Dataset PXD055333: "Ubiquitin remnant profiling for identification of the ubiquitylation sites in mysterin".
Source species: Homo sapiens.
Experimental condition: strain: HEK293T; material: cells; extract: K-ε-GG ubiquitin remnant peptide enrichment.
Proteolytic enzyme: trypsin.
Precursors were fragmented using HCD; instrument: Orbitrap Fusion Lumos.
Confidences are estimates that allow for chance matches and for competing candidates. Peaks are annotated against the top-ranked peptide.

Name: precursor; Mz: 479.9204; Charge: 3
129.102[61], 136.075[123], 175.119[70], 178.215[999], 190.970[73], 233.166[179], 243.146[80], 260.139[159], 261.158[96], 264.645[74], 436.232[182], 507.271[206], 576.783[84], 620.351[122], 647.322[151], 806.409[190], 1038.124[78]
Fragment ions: 175.12 -> y1 +R, 436.23 -> y3 +NF, 507.27 -> y4 +A, 620.35 -> y5 +L, 806.41 -> y7 +GE, 261.16 -> b2 +FL, 243.15 -> b2-18, 233.17 -> a2
Candidate sequences:
- FLEK[GG]GELANFR: confident
Formula: C65H100N18O19
Theoretical neutral mass: 1436.7412 Da
Mass error: -1.3 ppm
Intensity explained: 38%
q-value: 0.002
Neutral mass: 1436.739 Da